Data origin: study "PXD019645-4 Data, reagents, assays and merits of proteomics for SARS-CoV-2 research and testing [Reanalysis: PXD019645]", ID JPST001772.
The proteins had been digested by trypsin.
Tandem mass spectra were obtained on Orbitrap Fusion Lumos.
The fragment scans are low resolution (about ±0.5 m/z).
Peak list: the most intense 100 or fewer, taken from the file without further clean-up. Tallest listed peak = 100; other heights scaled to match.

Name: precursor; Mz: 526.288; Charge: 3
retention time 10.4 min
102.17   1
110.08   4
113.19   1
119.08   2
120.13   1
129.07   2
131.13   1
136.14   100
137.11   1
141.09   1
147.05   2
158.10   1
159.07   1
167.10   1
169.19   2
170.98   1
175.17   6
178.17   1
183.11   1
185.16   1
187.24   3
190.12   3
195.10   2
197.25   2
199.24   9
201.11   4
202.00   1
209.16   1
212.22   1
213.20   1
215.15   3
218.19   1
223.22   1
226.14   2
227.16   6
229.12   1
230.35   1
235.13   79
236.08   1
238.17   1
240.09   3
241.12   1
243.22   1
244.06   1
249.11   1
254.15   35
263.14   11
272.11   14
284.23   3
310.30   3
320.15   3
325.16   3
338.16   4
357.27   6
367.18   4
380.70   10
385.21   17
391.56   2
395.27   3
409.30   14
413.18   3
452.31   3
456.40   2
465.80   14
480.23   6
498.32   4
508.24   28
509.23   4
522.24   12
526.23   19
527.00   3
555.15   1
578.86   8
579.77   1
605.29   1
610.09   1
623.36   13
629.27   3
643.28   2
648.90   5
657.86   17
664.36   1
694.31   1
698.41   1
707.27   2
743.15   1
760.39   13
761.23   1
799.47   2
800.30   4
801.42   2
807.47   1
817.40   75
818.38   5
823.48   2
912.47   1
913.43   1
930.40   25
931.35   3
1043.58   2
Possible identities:
* GLPGIPGAPGAPGFPGSK [weak]
* EPHKSQEIELLPR at M+1 [very weak]
Precursor neutral mass: 1575.842 Da
Peak identities, assuming the first: 817.40: y9+ or b10+; 409.30: y9++ or b10++; 760.39: y8+ or b9+; 522.24: y12++ or b13++; 380.70: b9++ or y8++; 325.16: b4+; 240.09: a3+; 129.07: y1-H2O+